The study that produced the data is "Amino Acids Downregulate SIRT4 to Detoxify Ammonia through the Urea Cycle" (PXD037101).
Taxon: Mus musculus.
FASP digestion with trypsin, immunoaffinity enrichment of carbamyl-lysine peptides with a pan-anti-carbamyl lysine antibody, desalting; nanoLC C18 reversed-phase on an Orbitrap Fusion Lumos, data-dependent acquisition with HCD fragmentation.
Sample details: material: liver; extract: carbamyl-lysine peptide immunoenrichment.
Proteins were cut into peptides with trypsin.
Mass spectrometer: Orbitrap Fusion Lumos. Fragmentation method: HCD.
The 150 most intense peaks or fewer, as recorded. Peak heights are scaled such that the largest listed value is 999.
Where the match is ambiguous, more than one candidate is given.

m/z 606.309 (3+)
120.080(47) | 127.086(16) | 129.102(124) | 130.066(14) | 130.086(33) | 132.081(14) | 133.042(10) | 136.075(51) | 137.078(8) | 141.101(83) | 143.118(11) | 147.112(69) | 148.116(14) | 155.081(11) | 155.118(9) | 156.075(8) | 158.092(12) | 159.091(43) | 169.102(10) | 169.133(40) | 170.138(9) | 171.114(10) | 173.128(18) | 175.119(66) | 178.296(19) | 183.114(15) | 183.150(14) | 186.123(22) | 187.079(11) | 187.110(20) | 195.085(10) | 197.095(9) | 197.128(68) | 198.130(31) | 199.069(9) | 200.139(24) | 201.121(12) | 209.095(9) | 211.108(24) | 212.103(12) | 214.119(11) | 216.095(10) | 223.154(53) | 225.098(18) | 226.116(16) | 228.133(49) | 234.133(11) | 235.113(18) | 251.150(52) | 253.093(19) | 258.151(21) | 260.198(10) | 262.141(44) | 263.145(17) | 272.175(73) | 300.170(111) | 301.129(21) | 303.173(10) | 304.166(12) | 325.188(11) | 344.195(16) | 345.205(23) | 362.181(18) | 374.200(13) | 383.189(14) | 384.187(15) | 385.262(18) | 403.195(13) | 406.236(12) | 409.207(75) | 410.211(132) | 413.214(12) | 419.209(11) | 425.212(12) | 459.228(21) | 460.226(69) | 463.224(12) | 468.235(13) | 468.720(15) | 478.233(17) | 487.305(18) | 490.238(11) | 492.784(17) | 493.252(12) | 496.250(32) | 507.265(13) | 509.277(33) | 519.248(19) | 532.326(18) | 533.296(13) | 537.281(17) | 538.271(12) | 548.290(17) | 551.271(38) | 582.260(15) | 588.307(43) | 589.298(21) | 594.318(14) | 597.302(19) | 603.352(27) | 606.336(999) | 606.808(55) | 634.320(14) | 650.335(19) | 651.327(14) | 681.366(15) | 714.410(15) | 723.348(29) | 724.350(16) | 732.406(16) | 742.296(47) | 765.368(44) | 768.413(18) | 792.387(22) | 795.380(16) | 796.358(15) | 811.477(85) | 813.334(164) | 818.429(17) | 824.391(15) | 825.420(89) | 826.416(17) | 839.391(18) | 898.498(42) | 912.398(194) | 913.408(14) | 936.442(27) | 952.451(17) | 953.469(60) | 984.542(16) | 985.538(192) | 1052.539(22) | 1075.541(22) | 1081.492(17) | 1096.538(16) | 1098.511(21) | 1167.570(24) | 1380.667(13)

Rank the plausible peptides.
HLWNVDVQGSK(cam)AYSR [probable]

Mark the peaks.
[(825.420, "y7"), (175.119, "y1"), (953.469, "y8"), (223.154, "a2"), (251.150, "b2"), (136.075, "imm. Y"), (765.368, "b6"), (159.091, "imm. W"), (551.271, "b4"), (496.250, "y4"), (936.442, "y8-NH3"), (1167.570, "y10"), (1052.539, "y9"), (650.335, "b5"), (768.413, "y6"), (826.416, "y7 iso1"), (478.233, "y4-H2O"), (681.366, "y5"), (383.189, "b6^2+"), (468.235, "y8-H2O^2+"), (1380.667, "y12"), (413.214, "y7^2+"), (158.092, "y1-NH3"), (425.212, "y3"), (137.078, "imm. Y iso1")]

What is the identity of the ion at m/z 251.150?
The ion b2 accounts for m/z 251.150: the first 2 residues (HL), charge 1+.

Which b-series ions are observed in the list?
b2, b4, b5 and b6.

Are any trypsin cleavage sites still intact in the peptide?
It has none.